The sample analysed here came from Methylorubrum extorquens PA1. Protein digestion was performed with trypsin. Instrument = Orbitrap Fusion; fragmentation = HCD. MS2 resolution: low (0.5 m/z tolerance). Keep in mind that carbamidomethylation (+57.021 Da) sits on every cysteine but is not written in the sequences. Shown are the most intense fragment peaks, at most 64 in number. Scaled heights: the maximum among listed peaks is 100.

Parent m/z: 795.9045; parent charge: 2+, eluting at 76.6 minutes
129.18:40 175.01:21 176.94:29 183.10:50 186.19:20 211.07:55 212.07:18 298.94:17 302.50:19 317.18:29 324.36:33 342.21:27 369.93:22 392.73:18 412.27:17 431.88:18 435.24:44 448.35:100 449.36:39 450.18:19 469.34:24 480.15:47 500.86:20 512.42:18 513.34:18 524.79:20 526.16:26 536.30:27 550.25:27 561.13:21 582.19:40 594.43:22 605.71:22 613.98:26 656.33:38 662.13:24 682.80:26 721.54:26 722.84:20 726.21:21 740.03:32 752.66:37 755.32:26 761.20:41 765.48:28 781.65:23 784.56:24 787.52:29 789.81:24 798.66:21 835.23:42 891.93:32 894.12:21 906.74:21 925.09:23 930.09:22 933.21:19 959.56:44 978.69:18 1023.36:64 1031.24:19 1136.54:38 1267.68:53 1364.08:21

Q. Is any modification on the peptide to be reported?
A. No modifications to list.

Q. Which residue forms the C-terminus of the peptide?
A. Arginine, symbol R.

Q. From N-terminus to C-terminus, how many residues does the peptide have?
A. 13 residues.

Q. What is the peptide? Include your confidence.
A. IPIMLEECGLPYR
Assignment confidence: 99%

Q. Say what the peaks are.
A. y1 at 175.01, a2 at 183.10, b2 at 211.07, b3 at 324.36, y3 at 435.24, y8++ at 512.42, b5-H2O at 550.25, y6 at 765.48, y8 at 1023.36, y9 at 1136.54, y10 at 1267.68

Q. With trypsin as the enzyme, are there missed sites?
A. The peptide contains none.

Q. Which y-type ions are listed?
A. y1, y3, y6, y8, y9 and y10.

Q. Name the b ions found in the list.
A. b2 and b3.

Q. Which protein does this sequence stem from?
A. Glutathione S-transferase (BK022_21855, A0A1S1P1X4), residues 22 to 34.